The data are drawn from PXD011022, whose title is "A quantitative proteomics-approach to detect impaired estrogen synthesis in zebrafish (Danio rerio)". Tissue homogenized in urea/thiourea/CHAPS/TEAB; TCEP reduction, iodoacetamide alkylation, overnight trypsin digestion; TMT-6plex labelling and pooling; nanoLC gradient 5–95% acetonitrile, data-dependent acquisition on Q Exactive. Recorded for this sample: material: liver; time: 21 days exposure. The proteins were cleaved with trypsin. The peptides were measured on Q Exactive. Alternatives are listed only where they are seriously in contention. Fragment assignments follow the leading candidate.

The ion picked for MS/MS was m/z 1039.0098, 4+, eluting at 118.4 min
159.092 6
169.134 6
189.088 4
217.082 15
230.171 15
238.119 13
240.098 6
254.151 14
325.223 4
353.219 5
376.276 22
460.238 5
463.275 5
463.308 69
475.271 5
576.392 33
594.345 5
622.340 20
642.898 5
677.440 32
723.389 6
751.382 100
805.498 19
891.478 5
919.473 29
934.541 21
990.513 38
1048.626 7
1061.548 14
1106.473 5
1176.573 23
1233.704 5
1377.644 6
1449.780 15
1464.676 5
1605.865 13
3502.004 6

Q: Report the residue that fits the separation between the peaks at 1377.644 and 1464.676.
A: Delta = 87.032; match: serine (S) (residue mass 87.032).

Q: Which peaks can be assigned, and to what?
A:
| m/z | ion |
|---|---|
| 376.276 | y1 |
| 463.308 | y2 |
| 576.392 | y3 |
| 677.440 | y4 |
| 805.498 | y5 |
| 934.541 | y6 |
| 1233.704 | y8 |
| 1449.780 | y10 |
| 1605.865 | y12 |
| 475.271 | b3 |
| 622.340 | b4 |
| 751.382 | b5 |
| 919.473 | b7 |
| 990.513 | b8 |
| 1061.548 | b9 |
| 1176.573 | b10 |
| 1377.644 | b13 |
| 1464.676 | b14 |
| 594.345 | a4 |
| 723.389 | a5 |
| 891.478 | a7 |
| 189.088 | int. TS |
| 217.082 | int. SE |
| 254.151 | int. PVG |
| 353.219 | int. PVGV |
| 159.092 | imm(W) |
| 230.171 | intact tag |

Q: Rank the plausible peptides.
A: (tmt)-GTSFEPAAADGGSSTSEEVSPSAPVGVSEWLEQTLSK(tmt)
Probability correct: 0.99
Lower-ranked matches: none found

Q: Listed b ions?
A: b3, b4, b5, b7, b8, b9, b10, b13 and b14.

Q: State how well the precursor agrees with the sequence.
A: The error is -7.9 ppm, given a calculated m/z of 1039.0180.

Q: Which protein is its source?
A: Electron transfer flavoprotein subunit alpha (etfa, Q7ZUS9), residues 171 to 207.

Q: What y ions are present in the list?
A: y1, y2, y3, y4, y5, y6, y8, y10 and y12.